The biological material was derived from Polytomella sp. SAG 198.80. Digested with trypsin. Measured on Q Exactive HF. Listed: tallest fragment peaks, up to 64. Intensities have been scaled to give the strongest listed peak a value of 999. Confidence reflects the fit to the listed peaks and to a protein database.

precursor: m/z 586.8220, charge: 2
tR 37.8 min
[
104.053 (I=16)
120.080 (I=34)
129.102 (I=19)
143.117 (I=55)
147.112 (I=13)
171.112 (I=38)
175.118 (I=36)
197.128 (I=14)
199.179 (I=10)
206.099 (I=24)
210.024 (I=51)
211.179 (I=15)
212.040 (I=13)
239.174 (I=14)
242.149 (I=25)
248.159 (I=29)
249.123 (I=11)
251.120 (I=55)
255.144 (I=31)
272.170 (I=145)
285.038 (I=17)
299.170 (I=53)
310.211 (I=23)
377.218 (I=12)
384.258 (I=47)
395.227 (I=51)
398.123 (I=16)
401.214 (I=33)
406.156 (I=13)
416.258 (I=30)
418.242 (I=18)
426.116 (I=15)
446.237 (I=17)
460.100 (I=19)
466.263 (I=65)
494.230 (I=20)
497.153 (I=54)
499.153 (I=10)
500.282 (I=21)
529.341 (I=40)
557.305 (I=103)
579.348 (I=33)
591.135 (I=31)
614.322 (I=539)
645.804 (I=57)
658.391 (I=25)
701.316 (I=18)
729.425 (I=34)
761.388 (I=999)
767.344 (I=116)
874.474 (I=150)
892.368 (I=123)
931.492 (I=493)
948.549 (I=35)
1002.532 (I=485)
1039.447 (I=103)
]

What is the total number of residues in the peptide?
12 residues long.

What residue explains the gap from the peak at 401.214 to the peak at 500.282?
The match is valine (V): gap 99.068, residue mass 99.068.

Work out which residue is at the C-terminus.
R, that is, arginine.

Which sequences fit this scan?
- GIAGLFGGVEPR [confident]

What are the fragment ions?
120.080 (imm F), 143.117 (a2+), 171.112 (b2+), 175.118 (y1+), 242.149 (b3+), 255.144 (y2-NH3+), 272.170 (y2+), 299.170 (b4+), 401.214 (y3+), 500.282 (y4+), 557.305 (y5+), 614.322 (y6+), 761.388 (y7+), 874.474 (y8+), 931.492 (y9+), 1002.532 (y10+)

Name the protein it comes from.
Mitochondrial carrier protein (PPAR00522_LOCUS22736, A0A7S0VRJ7, Polytomella parva), residues 148 to 159.

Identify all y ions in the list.
y1, y2, y3, y4, y5, y6, y7, y8, y9 and y10.